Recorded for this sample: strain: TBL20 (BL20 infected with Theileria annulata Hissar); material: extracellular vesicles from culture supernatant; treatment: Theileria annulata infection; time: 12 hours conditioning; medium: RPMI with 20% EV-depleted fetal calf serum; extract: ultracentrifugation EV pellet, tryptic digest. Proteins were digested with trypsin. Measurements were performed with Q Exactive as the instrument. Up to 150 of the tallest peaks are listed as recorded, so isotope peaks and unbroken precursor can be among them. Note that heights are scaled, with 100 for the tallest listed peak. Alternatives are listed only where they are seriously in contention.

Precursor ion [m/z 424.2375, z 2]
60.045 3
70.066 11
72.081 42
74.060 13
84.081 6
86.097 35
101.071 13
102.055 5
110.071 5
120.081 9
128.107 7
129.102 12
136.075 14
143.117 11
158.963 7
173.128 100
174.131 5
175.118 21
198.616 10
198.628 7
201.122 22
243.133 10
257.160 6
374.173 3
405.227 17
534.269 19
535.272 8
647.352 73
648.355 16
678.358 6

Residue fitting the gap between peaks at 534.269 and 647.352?
The gap equals 113.083 and corresponds to leucine or isoleucine (L/I), which has a residue mass of 113.084.

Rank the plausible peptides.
{"TVLEMVR": "confident, 98%"}

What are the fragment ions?
173.128 a2, 647.352 y5, 72.081 V immonium, 86.097 L/I immonium, 201.122 b2, 175.118 y1, 534.269 y4, 405.227 y3, 648.355 y5 13C, 74.060 a1, 243.133 int. LE, 535.272 y4 13C, 257.160 y2-NH3, 174.131 a2 13C, 102.055 E immonium, 374.173 int. LEM

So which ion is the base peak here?
The annotation at m/z 173.128 is a2, which stands for the first 2 residues (TV), charge 1+, minus CO.

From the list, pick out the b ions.
b2.

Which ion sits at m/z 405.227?
m/z 405.227 is assigned as y3, that is, the last 3 residues (MVR), charge 1+.